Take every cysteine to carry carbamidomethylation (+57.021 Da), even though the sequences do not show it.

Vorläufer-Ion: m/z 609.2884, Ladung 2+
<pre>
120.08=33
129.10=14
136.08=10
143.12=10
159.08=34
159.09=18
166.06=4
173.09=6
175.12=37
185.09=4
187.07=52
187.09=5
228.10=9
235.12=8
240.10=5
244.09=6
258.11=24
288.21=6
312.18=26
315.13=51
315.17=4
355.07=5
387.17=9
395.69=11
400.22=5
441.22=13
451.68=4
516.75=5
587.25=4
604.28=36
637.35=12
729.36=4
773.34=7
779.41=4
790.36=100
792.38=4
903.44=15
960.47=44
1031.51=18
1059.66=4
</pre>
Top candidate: DAAGIWYEHR
Reliability: secure
Competing matches: none
Mods: none
Calculated monoisotopic mass: 1216.5625 Da
Mass error: -0.2 ppm
Share of listed intensity explained: 76%
Bonds covered: 8 of 9
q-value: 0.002
Specificity: one end was not made by the enzyme
Order taken from the database: D1-A2
Fragment matches: 790.36 y5, 187.07 b2, 315.13 b4, 960.47 y7, 175.12 y1, 604.28 y4, 159.08 a2, 312.18 y2, 258.11 b3, 1031.51 y8, 159.09 imm(W), 903.44 y6, 441.22 y3, 395.69 y5(2+), 136.08 imm(Y), 387.17 y5-NH3(2+), 773.34 y5-NH3, 240.10 b3-H2O

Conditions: Proteolysis was carried out with trypsin. MS/MS acquired on Q Exactive HF.